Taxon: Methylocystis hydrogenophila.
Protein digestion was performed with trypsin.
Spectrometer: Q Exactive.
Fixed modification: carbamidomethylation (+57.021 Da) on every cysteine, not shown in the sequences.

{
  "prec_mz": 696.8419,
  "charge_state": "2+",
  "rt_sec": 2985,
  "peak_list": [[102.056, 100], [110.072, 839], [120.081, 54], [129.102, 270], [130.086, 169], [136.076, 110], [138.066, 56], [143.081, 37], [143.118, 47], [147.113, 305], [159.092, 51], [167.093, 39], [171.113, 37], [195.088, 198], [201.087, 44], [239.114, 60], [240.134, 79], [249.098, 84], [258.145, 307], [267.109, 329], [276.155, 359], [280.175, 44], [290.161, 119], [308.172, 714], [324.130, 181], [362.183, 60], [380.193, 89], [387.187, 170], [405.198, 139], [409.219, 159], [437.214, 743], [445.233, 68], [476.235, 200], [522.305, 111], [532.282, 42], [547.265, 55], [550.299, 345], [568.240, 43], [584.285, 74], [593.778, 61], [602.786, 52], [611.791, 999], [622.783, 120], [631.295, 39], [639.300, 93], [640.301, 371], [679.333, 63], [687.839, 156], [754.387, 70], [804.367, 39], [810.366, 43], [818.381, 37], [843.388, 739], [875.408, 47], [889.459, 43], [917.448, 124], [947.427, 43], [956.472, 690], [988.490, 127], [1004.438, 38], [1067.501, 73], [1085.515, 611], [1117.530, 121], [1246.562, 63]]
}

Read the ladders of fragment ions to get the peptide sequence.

The precursor has m/z 696.8419 and charge 2+, which gives a neutral mass of 1391.669 Da.

Reading from the C-terminal end, the y series starts at water plus a proton (19.018):
y1 147.113: +128.095 = K
y2 276.155: +129.042 = E
y3 405.198: +129.043 = E
y4 476.235: +71.037 = A
y5 639.300: +163.065 = Y
y7 843.388: +204.088 = possibly F + G (order not shown)
y8 956.472: +113.084 = L/I
y9 1085.515: +129.043 = E
From the last y ion to the intact peptide (MH+): 307.16 = unidentified residues

b series, reading in from the N-terminus, initial value a proton (1.007):
b2 171.113: +170.106 = possibly A + V, or G + L/I (order not shown)
b3 308.172: +137.059 = H
b4 437.214: +129.042 = E
b5 550.299: +113.085 = L/I
b7 754.387: +204.088 = possibly F + G (order not shown)
b8 917.448: +163.061 = Y
b9 988.490: +71.042 = A
b10 1117.530: +129.040 = E
Remaining mass between the last b ion and MH+ - H2O: 257.14 = possibly A + W, or E + K, or R + T (order not shown)

That gives {170.106}HEL{204.088}YAEEK; these steps do not settle the rest. Read L as L or I.

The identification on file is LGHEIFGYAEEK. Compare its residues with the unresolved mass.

170.106: LG, 170.106 by calculation
204.088: FG, 204.090 by calculation
The peptide's calculated mass is 1391.672 Da.

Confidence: high
Identified fragments: {"102.056": "imm. E", "110.072": "imm. H", "120.081": "imm. F", "129.102": "y1-H2O", "130.086": "y1-NH3", "136.076": "imm. Y", "143.118": "a2", "147.113": "y1", "167.093": "int GH-CO", "171.113": "b2", "195.088": "int GH", "201.087": "int AE", "239.114": "int HE-CO", "249.098": "int HE-H2O", "258.145": "y2-H2O", "267.109": "int HE", "276.155": "y2", "280.175": "a3", "290.161": "b3-H2O", "308.172": "b3", "324.130": "int GHE", "362.183": "int HEI-H2O", "380.193": "int HEI", "387.187": "y3-H2O", "405.198": "y3", "409.219": "a4", "437.214": "b4", "476.235": "y4", "522.305": "a5", "550.299": "b5", "602.786": "y10-H2O++", "611.791": "y10++", "631.295": "y11-H2O++", "639.300": "y5", "640.301": "y11++", "687.839": "prec-H2O++", "754.387": "b7", "843.388": "y7", "889.459": "a8", "917.448": "b8", "956.472": "y8", "988.490": "b9", "1067.501": "y9-H2O", "1085.515": "y9", "1117.530": "b10"}